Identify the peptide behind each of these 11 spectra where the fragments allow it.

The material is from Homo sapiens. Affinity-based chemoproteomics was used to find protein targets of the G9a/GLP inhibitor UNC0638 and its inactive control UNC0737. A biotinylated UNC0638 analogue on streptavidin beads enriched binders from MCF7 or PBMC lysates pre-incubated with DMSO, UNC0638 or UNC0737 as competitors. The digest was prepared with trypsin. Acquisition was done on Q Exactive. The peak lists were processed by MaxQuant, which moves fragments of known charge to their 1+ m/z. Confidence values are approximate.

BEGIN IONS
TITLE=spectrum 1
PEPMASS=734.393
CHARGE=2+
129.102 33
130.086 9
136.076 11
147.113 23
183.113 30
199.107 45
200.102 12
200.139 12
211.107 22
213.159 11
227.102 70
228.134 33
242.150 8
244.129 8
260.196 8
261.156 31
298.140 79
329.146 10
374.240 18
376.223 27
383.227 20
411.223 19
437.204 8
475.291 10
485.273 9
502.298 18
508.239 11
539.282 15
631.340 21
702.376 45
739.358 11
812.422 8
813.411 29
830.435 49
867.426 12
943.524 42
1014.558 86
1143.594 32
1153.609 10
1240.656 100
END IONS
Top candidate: LNPEALQAEQLNK [99%]
Peak identities:
129.102	y1-H2O
130.086	y1-NH3
147.113	y1
199.107	int. PE-CO
200.102	int. QA
200.139	a2
211.107	b2-NH3
227.102	int. PE
228.134	b2
242.150	int. LQ
244.129	y2-NH3
261.156	y2
298.140	int. PEA
329.146	int. QAE
374.240	y3
411.223	int. PEAL
437.204	b4-NH3
485.273	y4-NH3
502.298	y4
508.239	b5-NH3
539.282	int. PEALQ
631.340	y5
702.376	y6
812.422	y7-H2O
813.411	y7-NH3
830.435	y7
943.524	y8
1014.558	y9
1143.594	y10
1240.656	y11

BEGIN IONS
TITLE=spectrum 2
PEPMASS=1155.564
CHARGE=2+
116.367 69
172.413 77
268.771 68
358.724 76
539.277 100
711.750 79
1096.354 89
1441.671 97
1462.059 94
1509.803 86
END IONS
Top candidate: [Acetyl]-M[Oxidation]EPAGEKDEPLSVKHGRPM[Oxidation]K [60%]
Peak identities:
1441.671	b13
1509.803	y13

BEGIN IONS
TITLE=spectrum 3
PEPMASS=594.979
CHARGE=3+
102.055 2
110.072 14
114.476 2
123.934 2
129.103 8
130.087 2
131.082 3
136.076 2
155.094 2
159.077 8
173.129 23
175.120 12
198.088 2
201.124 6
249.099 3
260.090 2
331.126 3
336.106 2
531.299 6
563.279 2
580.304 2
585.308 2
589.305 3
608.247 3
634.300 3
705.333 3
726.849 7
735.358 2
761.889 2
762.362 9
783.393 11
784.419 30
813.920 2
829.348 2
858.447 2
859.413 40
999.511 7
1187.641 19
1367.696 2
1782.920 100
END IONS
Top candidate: SLLTSRPEDTTHNRR [90%]
Peak identities:
102.055	Imm-E
110.072	Imm-H
173.129	a2
175.120	y1
201.124	b2
563.279	y9^2
589.305	parent-NH3^3
726.849	b13^2
735.358	y12^2
783.393	y13-NH3^2
784.419	y6
999.511	b9
1782.920	parent

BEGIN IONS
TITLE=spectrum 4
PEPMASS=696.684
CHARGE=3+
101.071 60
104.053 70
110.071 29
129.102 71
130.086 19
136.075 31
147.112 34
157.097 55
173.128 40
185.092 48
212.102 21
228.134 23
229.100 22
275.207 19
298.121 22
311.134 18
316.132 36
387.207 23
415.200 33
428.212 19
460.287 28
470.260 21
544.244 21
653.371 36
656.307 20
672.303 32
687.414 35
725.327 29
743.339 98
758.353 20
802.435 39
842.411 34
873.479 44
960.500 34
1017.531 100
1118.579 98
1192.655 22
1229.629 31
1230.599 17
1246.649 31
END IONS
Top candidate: SPMVEQAVQTGSADNLNAKK [98%]
Peak identities:
101.071	Imm-Q
104.053	Imm-M
129.102	y1-H2O
130.086	y1-NH3
147.112	y1
157.097	a2
185.092	b2
228.134	int. VQ
229.100	int. PM
275.207	y2
298.121	b3-H2O
316.132	b3
387.207	a4
415.200	b4
428.212	int. VEQA
460.287	y4
544.244	b5
656.307	int. PMVEQA
672.303	b6
687.414	y6
725.327	b7-H2O
743.339	b7
802.435	y7
842.411	b8
873.479	y8
1017.531	y10
1118.579	y11
1246.649	y12

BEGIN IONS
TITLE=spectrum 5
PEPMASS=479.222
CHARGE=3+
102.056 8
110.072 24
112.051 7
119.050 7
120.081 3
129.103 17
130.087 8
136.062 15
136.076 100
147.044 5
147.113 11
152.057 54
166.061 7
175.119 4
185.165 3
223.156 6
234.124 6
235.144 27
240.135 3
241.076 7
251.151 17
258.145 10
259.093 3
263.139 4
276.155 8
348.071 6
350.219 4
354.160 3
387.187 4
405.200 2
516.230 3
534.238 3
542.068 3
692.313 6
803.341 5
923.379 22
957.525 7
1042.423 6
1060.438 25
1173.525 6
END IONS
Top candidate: EEKREETEEEK [90%]
Peak identities:
102.056	a1
129.103	y1-H2O
130.087	y1-NH3
147.113	y1
258.145	y2-H2O
259.093	b2
263.139	b4-H2O^2
276.155	y2
387.187	b3
405.200	y3
516.230	b8^2
534.238	y4

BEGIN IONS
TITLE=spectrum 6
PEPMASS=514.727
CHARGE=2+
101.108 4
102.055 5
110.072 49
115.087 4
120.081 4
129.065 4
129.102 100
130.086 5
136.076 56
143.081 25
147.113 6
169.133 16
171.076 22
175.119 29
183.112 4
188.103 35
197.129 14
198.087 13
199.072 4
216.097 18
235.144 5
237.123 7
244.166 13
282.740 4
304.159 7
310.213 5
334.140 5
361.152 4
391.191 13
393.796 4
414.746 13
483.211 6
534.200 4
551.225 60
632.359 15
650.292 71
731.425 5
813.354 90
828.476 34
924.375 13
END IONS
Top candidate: NTYVC[Carbamidomethyl]SER [99%]
Peak identities:
102.055	Imm-E
136.076	Imm-Y
175.119	y1
188.103	a2
198.087	b2-H2O
199.072	b2-NH3
216.097	b2
304.159	y2
361.152	b3-H2O
391.191	y3
534.200	y4-NH3
551.225	y4
650.292	y5
813.354	y6

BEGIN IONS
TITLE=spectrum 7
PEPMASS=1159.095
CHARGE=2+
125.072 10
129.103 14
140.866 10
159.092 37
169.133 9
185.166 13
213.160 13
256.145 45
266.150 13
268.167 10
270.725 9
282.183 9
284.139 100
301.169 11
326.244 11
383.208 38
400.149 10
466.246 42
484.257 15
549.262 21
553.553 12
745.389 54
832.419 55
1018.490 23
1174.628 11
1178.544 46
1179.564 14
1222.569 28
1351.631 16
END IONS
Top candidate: LAPWVTLSVQGFADSPVSWEK [90%]
Peak identities:
129.103	y1-H2O
159.092	Imm-W
282.183	b3
383.208	int. PWV
484.257	int. PWVT
549.262	y4
745.389	y6
832.419	y7
1018.490	y9
1222.569	y11

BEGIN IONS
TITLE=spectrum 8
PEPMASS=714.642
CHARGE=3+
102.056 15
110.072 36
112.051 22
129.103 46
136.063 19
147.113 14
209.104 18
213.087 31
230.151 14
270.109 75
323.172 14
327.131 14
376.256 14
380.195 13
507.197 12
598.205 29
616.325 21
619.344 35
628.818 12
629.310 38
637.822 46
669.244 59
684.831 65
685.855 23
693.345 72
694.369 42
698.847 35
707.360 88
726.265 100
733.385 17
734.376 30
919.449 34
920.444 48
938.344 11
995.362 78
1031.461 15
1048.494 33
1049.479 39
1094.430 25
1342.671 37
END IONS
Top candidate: HADNC[Carbamidomethyl]AGPDGVEGENGGETKK [99%]
Peak identities:
102.056	Imm-E
110.072	Imm-H
129.103	y1-H2O
147.113	y1
209.104	b2
270.109	int. GPD
327.131	int. GPDG
376.256	y3
598.205	b5
619.344	y6
669.244	b6
726.265	b7
733.385	y7
919.449	y9
938.344	b9
995.362	b10
1031.461	y10-NH3
1048.494	y10
1094.430	b11

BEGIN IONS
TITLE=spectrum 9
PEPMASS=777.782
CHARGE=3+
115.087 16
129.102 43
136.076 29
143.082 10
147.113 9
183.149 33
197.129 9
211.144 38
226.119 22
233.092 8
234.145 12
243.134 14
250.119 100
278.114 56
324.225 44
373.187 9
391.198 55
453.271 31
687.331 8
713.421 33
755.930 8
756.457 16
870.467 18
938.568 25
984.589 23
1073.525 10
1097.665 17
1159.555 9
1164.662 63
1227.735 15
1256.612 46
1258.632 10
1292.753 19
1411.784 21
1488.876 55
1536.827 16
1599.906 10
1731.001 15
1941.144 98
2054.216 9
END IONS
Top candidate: NYLPLLEPVKPEPKPLVQEK [90%]
Peak identities:
129.102	y1-H2O
136.076	Imm-Y
147.113	y1
183.149	int. LP-CO
197.129	int. PV
211.144	int. LP
243.134	int. LE
250.119	a2
278.114	b2
373.187	b3-H2O
391.198	b3
453.271	int. PLLE
713.421	y6
938.568	y8
1164.662	y10
1292.753	y11
1488.876	y13
1599.906	y14-H2O
1731.001	y15
1941.144	y17
2054.216	y18

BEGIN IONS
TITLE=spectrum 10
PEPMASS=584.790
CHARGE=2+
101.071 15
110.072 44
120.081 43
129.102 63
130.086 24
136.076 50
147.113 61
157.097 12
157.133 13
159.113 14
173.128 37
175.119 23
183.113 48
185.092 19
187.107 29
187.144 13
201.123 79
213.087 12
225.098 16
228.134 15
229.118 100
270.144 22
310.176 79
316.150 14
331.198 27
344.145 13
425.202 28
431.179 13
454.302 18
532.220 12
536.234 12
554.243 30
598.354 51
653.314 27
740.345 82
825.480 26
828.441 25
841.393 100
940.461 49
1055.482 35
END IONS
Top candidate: LDVTSVEDYK [99%]
Peak identities:
129.102	y1-H2O
130.086	y1-NH3
136.076	Imm-Y
147.113	y1
159.113	int. SV-CO
187.107	int. SV
201.123	a2
229.118	b2
310.176	y2
316.150	int. DVT
344.145	int. VED
425.202	y3
431.179	int. SVED
536.234	y4-H2O
554.243	y4
653.314	y5
740.345	y6
841.393	y7
940.461	y8
1055.482	y9

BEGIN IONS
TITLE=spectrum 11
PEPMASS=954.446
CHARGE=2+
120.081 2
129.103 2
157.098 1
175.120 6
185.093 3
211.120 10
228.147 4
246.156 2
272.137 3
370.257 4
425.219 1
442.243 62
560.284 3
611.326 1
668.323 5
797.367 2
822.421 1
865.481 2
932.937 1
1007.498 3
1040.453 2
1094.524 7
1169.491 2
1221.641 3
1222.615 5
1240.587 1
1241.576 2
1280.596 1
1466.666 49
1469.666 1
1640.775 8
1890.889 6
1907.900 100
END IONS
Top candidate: ARVDPTVENEETFMNR [90%]
Peak identities:
120.081	Imm-F
175.120	y1
211.120	b2-NH3
228.147	b2
272.137	y2-NH3
425.219	b4-NH3
442.243	b4
668.323	y5
797.367	y6
1040.453	y8
1094.524	b10-NH3
1169.491	y9
1240.587	b11
1466.666	y12
1907.900	parent